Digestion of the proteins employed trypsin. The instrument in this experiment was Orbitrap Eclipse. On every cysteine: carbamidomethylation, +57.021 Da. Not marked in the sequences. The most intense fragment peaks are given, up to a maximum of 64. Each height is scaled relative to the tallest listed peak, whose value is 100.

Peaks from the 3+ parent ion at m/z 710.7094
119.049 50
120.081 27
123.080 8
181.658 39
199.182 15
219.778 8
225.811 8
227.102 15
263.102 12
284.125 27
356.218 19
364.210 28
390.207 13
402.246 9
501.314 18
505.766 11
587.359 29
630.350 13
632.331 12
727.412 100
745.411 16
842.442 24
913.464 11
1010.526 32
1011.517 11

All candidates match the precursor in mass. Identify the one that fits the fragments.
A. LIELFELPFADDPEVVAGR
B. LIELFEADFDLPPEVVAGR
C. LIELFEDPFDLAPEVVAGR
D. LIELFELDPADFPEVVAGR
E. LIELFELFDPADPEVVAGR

The peptide is LIELFELFDPADPEVVAGR (E).

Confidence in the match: very high, 99%
Marked peaks:
mz,ion
120.081,immonium F
199.182,a2
227.102,internal PE
263.102,internal FD
284.125,internal DPA
356.218,b3
364.210,y7++
402.246,y4
501.314,y5
505.766,y10++
630.350,y6
727.412,y7
745.411,b6
842.442,y8
913.464,y9
1010.526,y10